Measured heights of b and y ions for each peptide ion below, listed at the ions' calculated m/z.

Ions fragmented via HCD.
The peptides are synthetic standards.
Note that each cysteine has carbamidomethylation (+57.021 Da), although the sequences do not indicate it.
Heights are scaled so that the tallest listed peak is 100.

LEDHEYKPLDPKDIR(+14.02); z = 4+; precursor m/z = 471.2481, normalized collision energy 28
[
189.135 / 3 (y1),
243.134 / 2 (b2),
273.174 / 3 (y4(2+)),
302.219 / 22 (y2),
321.700 / 100 (y5(2+)),
417.246 / 18 (y3),
484.282 / 3 (y8(2+)),
495.220 / 2 (b4),
508.944 / 2 (y12(3+)),
545.341 / 16 (y4),
547.286 / 4 (y13(3+)),
590.300 / 7 (y14(3+)),
620.796 / 28 (b10(2+)),
624.262 / 6 (b5),
642.393 / 9 (y5),
694.383 / 2 (y11(2+)),
787.326 / 8 (b6),
915.421 / 4 (b7)
]

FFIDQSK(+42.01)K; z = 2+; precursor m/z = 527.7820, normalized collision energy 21
[
147.113 / 5 (y1),
295.144 / 72 (b2),
317.218 / 2 (y2),
380.714 / 10 (y6(2+)),
404.250 / 6 (y3),
408.228 / 9 (b3),
454.248 / 8 (y7(2+)),
523.255 / 5 (b4),
532.309 / 10 (y4),
647.336 / 46 (y5),
651.314 / 2 (b5),
760.420 / 100 (y6),
907.488 / 10 (y7)
]

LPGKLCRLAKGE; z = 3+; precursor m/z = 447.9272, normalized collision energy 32
[
148.060 / 10 (y1),
205.082 / 8 (y2),
211.144 / 2 (b2),
333.177 / 12 (y3),
396.261 / 4 (b4),
473.761 / 15 (y8(2+)),
537.808 / 21 (y9(2+)),
566.319 / 98 (y10(2+)),
569.350 / 2 (b10(2+)),
614.845 / 100 (y11(2+)),
673.399 / 4 (y6),
833.430 / 15 (y7),
946.514 / 23 (y8),
1131.630 / 4 (y10)
]

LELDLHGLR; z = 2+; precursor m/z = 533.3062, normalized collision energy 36
[
175.119 / 68 (y1),
241.645 / 22 (y4(2+)),
243.134 / 100 (b2),
298.187 / 20 (y5(2+)),
345.224 / 37 (y3),
355.701 / 18 (y6(2+)),
412.243 / 29 (y7(2+)),
476.764 / 12 (y8(2+)),
482.283 / 50 (y4),
595.367 / 72 (y5),
710.394 / 80 (y6),
823.478 / 98 (y7),
952.521 / 30 (y8)
]

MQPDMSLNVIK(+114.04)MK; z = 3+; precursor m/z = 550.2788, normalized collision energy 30
[
147.113 / 18 (y1),
260.106 / 55 (b2),
278.153 / 17 (y2),
472.186 / 4 (b4),
520.291 / 75 (y3),
603.227 / 6 (b5),
633.375 / 100 (y4),
690.259 / 22 (b6),
695.365 / 49 (y11(2+)),
732.444 / 34 (y5),
803.343 / 8 (b7),
846.487 / 47 (y6),
917.386 / 13 (b8),
959.571 / 9 (y7),
1046.603 / 13 (y8),
1177.643 / 8 (y9),
1292.670 / 3 (y10)
]

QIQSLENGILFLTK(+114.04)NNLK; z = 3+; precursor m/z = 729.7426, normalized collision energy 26
[
147.113 / 16 (y1),
242.150 / 36 (b2),
260.197 / 5 (y2),
370.208 / 11 (b3),
374.240 / 9 (y3),
416.238 / 15 (y6(2+)),
472.780 / 23 (y7(2+)),
488.283 / 24 (y4),
546.314 / 31 (y8(2+)),
570.325 / 2 (b5),
602.856 / 39 (y9(2+)),
659.398 / 3 (y10(2+)),
687.909 / 11 (y11(2+)),
699.367 / 5 (b6),
730.421 / 89 (y5),
744.930 / 24 (y12(2+)),
809.452 / 72 (y13(2+)),
813.410 / 3 (b7),
831.468 / 100 (y6),
865.994 / 34 (y14(2+)),
870.432 / 25 (b8),
909.510 / 100 (y15(2+)),
944.552 / 65 (y7),
964.515 / 18 (b16(2+)),
973.539 / 71 (y16(2+)),
983.516 / 22 (b9),
1030.081 / 6 (y17(2+)),
1091.621 / 76 (y8),
1096.600 / 15 (b10),
1204.705 / 55 (y9),
1243.668 / 5 (b11),
1317.789 / 4 (y10),
1374.810 / 4 (y11),
1488.853 / 3 (y12)
]

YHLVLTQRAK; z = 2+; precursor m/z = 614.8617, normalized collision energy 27
[
147.113 / 7 (y1),
301.130 / 100 (b2),
414.214 / 60 (b3),
502.310 / 7 (y4),
506.290 / 3 (b8(2+)),
513.282 / 17 (b4),
533.330 / 33 (y9(2+)),
541.809 / 10 (b9(2+)),
603.357 / 23 (y5),
626.366 / 10 (b5),
716.441 / 43 (y6),
815.510 / 57 (y7),
928.594 / 87 (y8)
]

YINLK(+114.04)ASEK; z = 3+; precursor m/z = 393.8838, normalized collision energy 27
[
147.113 / 25 (y1),
276.155 / 8 (y2),
277.155 / 22 (b2),
338.685 / 6 (y5(2+)),
363.187 / 30 (y3),
391.198 / 29 (b3),
395.227 / 21 (y6(2+)),
434.225 / 100 (y4),
452.248 / 12 (y7(2+)),
452.748 / 6 (b7(2+)),
504.282 / 12 (b4),
508.790 / 3 (y8(2+)),
676.362 / 41 (y5),
789.446 / 29 (y6),
903.489 / 10 (y7),
904.489 / 5 (b7)
]